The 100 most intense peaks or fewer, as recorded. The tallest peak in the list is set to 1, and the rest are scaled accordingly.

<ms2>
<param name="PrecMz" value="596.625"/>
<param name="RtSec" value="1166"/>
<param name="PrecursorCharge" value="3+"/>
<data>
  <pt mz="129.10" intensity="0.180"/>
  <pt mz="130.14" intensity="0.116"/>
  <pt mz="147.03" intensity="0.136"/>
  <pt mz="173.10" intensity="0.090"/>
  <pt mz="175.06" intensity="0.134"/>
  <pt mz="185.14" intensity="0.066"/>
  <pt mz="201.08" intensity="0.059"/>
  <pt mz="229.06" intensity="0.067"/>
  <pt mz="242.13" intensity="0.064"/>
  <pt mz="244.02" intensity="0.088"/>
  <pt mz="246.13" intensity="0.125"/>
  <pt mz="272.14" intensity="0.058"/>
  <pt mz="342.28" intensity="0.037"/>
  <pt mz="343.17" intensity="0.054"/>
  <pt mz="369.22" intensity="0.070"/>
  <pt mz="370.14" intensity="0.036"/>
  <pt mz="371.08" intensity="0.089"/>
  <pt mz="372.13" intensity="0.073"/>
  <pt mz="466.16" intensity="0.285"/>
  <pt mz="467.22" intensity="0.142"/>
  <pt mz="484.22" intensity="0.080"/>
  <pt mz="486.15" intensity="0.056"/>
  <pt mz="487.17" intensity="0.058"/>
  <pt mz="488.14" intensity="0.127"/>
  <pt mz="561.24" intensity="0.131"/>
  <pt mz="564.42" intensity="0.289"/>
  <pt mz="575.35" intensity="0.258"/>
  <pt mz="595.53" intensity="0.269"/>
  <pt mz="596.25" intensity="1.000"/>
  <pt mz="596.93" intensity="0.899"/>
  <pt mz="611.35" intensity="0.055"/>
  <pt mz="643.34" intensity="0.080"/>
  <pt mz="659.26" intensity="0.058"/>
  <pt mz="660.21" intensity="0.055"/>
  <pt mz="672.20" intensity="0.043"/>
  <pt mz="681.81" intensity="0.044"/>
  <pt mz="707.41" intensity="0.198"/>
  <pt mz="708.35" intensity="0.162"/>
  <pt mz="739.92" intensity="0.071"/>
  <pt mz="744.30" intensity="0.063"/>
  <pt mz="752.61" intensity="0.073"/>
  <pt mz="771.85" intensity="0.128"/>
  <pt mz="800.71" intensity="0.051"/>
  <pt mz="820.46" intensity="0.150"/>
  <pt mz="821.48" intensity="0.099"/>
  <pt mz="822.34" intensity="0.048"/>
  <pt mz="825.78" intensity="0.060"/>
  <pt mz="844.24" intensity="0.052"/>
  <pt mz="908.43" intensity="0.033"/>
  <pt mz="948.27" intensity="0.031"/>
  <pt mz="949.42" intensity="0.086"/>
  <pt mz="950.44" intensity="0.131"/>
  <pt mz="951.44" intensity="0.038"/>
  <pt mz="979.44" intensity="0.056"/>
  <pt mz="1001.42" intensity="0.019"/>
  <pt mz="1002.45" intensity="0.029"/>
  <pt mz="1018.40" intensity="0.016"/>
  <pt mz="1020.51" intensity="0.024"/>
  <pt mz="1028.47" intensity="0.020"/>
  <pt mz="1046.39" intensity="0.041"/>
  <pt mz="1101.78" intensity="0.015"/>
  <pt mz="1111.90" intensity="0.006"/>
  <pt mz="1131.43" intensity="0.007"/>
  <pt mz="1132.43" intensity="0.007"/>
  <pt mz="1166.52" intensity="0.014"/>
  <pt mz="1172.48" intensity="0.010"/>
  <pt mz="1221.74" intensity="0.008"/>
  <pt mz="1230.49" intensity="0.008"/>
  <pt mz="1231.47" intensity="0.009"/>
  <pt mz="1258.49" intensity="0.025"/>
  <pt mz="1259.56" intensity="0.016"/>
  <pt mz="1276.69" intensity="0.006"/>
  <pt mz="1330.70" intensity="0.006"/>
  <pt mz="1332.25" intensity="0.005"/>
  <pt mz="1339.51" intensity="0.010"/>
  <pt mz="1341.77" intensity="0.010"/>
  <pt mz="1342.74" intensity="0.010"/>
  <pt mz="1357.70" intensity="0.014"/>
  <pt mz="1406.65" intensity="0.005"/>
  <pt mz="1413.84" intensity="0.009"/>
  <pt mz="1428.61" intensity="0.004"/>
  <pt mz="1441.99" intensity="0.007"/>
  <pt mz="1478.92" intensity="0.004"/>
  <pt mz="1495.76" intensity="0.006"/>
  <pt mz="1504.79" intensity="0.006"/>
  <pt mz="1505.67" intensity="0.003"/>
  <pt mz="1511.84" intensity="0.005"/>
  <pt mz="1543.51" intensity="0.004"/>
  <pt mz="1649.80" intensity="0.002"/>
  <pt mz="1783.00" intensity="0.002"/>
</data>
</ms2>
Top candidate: HM(ox)SDETARIIDQEVK
Confidence: firm, 99%
Other candidates: -
Share of listed intensity explained: 18%
Neutral mass: 1786.853 Da
Residues whose order the peaks leave open: S3-D4, T6-R8, I9-D11
Assigned peaks:
mz,ion
147.03,y1
246.13,y2
844.24,y7
1172.48,y10
752.61,y13^2
825.78,y14^2
487.17,b4
244.02,b4^2
643.34,b11^2
1413.84,b12
707.41,b12^2
771.85,b13^2
129.10,y1-18
229.06,y2-17
486.15,y4-17

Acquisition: The enzyme used for digestion was trypsin. Spectra from Orbitrap Fusion, fragmentation method HCD. Low-resolution MS/MS; allow 0.5 m/z on fragment masses.